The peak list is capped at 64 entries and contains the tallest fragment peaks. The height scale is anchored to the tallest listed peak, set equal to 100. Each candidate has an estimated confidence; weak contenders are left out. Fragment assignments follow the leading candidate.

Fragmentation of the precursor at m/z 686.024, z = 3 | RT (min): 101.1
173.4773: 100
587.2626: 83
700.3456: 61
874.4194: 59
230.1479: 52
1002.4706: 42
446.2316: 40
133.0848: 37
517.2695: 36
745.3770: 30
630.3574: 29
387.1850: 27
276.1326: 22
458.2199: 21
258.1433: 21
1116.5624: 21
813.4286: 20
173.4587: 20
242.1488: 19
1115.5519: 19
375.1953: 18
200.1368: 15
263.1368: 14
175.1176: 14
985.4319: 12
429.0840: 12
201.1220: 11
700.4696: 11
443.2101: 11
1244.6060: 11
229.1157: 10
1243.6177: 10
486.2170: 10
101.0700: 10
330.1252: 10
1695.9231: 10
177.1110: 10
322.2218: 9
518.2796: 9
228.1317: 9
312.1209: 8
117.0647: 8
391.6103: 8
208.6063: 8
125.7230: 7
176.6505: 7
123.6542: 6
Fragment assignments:
101.0700,immonium Q
117.0647,a1
175.1176,y1
201.1220,int DL-CO
229.1157,int DL
230.1479,a2
242.1488,int LQ
258.1433,b2
330.1252,int EAE
375.1953,y3
387.1850,b3
443.2101,int LEAE
446.2316,y4
458.2199,b4
486.2170,int LQED
517.2695,y5
587.2626,b5
630.3574,y6
700.3456,b6
745.3770,y7
813.4286,b7
874.4194,y8
1002.4706,y9
1115.5519,y10
1116.5624,y10 13C
1243.6177,y11
Peptide call: (+57.02)-SLEAELLQLQEDLAAAER 70%
Measured neutral mass: 2055.050 Da

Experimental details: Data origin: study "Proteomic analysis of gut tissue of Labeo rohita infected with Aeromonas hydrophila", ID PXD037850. Origin (species): Labeo rohita. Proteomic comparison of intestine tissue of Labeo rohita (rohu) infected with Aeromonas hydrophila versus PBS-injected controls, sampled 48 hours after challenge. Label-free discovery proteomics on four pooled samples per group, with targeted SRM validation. Conditions of this sample: material: intestine tissue; treatment: vehicle (PBS injection); time: 48 hours post infection. Protease for the digest: trypsin. Run on Orbitrap Fusion, fragmented with HCD.